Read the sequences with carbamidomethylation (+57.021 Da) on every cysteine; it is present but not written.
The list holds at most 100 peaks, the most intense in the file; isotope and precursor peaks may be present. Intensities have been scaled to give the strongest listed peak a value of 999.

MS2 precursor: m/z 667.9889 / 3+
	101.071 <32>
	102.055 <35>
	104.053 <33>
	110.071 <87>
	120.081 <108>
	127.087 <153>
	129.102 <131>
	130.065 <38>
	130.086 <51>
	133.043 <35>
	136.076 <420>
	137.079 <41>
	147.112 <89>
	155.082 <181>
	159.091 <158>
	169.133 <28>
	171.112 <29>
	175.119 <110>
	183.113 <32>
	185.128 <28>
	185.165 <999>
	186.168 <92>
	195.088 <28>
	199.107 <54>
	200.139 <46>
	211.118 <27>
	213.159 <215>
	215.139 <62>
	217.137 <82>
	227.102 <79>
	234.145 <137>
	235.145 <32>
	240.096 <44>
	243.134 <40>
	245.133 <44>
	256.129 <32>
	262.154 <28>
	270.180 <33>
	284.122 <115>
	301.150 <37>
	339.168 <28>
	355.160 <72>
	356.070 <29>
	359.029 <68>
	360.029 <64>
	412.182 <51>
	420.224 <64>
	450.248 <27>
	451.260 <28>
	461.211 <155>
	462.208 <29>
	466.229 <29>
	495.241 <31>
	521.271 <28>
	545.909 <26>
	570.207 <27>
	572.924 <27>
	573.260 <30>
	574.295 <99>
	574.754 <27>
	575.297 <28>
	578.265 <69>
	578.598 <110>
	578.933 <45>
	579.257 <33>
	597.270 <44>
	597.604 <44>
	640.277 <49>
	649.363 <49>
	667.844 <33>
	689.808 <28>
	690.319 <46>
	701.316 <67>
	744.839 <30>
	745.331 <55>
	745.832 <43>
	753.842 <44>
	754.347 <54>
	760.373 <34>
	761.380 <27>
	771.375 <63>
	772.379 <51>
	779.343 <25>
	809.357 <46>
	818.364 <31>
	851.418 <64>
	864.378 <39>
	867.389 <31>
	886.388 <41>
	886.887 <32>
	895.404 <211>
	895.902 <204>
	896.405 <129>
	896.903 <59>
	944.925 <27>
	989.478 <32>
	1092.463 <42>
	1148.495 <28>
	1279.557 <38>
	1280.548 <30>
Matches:
  LVGPEQVMCHSDKTWSK (0.99)
Modified residues: only the fixed ones
Elemental formula: C86H136N24O27S2
Monoisotopic mass: 2000.9448 Da
Error: +0.0 ppm
From protein: Complement factor H-like (LOC106598656, A0ABM3EHC4)
Precursor neutral mass: 2000.945 Da
Order not shown by the fragments: C9-H10, S11-D12
Assignments: imm(Q) at 101.071 | imm(E) at 102.055 | imm(M) at 104.053 | imm(H) at 110.071 | int(GP-CO) at 127.087 | y1-H2O+ at 129.102 | y1-NH3+ at 130.086 | imm(C(cam)) at 133.043 | y1+ at 147.112 | int(GP) at 155.082 | imm(W) at 159.091 | a2+ at 185.165 | a2+ isotope at 186.168 | int(PE-CO) at 199.107 | b2+ at 213.159 | int(PE) at 227.102 | y2+ at 234.145 | b3+ at 270.180 | int(GPE) at 284.122 | int(PEQ) at 355.160 | int(GPEQ) at 412.182 | y3+ at 420.224 | y4+ at 521.271 | y9++ at 574.754 | y14+++ at 578.265 | y14+++ isotope at 578.598 | y14+++ 2nd isotope at 578.933 | y15+++ at 597.270 | y15+++ isotope at 597.604 | y10++ at 640.277 | y5+ at 649.363 | y11++ at 689.808 | y12-H2O++ at 744.839 | y12-NH3++ at 745.331 | y12-NH3++ isotope at 745.832 | y12++ at 753.842 | y12++ isotope at 754.347 | y13-H2O++ at 809.357 | y13++ at 818.364 | y7+ at 851.418 | y15-H2O++ at 886.388 | y15-H2O++ isotope at 886.887 | y15++ at 895.404 | y15++ isotope at 895.902 | y15++ 2nd isotope at 896.405 | y15++ 3rd isotope at 896.903 | y16++ at 944.925 | y9+ at 1148.495 | y10+ at 1279.557

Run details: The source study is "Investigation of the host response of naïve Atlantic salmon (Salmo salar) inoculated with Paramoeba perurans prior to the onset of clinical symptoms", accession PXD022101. The sample is from Salmo salar. The sample: material: blood serum. Proteins were cut into peptides with trypsin. Fragment spectra were generated by HCD and measured on Q Exactive.